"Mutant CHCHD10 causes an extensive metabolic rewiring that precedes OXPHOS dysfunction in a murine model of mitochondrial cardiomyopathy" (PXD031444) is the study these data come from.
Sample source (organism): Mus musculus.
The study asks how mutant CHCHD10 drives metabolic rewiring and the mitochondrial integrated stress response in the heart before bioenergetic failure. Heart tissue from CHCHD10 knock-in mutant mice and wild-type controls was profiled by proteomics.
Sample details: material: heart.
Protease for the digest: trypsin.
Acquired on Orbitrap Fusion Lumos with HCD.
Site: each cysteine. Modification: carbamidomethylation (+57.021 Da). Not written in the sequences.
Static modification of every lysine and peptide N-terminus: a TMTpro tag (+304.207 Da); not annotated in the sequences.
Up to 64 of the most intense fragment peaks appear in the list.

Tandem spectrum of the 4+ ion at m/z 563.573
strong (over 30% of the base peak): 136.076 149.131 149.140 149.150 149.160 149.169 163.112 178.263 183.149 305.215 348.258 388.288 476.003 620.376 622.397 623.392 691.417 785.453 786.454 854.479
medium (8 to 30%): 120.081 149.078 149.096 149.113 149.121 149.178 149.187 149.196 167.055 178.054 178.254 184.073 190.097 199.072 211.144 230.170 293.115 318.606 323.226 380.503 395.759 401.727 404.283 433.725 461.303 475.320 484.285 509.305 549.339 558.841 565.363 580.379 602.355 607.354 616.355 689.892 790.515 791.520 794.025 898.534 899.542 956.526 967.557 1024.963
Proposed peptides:
- MLAAYLYEVSQLKN	high, 90%
Modifications: only the fixed ones; Elemental formula: C91[13C]14H169N19[15N]4O28S; Monoisotopic mass: 2250.2579 Da; Cleavages seen: 6 of 13; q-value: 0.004; Precursor neutral mass: 2250.263 Da; Order not fixed by the main ion series: M1-L2, Y7-L12, K13-N14
Identified fragments:
mz,ion
136.076,imm Y
305.215,tag ion
549.339,b2
565.363,y2
620.376,b3
691.417,b4
854.479,b5
967.557,b6